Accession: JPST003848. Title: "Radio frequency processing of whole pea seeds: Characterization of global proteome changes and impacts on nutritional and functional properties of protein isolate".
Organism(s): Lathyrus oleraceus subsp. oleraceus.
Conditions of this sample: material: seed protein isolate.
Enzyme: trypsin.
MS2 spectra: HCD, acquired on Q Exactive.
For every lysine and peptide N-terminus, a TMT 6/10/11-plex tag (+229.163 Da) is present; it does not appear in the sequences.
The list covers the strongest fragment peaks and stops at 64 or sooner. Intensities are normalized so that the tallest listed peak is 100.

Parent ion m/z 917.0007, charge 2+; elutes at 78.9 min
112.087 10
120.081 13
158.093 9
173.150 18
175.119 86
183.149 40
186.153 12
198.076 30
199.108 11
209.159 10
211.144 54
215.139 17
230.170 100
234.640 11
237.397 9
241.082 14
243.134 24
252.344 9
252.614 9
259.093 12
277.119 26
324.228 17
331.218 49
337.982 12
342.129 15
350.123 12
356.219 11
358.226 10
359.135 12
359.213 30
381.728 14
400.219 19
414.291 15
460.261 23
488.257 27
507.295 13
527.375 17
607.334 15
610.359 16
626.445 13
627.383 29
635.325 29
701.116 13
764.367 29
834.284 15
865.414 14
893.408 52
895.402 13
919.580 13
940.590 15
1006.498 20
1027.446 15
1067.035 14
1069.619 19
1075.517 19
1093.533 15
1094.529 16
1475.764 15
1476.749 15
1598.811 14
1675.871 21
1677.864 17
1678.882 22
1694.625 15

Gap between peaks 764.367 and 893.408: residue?
The gap comes to 129.041. The residue that fits is glutamate (E), residue mass 129.043.

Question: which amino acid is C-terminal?
R, that is, arginine.

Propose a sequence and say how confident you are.
EEFEELSLPILER - 99%

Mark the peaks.
112.087 = imm. R-NH3 | 120.081 = imm. F | 158.093 = y1-NH3 | 175.119 = y1 | 230.170 = intact tag | 324.228 = LPI internal | 331.218 = a1 | 356.219 = ILE internal | 359.213 = b1 | 400.219 = y3-NH3 | 460.261 = a2 | 488.257 = b2 | 607.334 = a3 | 610.359 = y5-NH3 | 627.383 = y5 | 635.325 = b3 | 764.367 = b4 | 865.414 = a5 | 893.408 = b5 | 940.590 = y8 | 1006.498 = b6 | 1069.619 = y9 | 1075.517 = b7-H2O | 1093.533 = b7 | 1094.529 = b7 13C

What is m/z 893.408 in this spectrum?
m/z 893.408 = b5; the first 5 residues (EEFEE), charge 1+.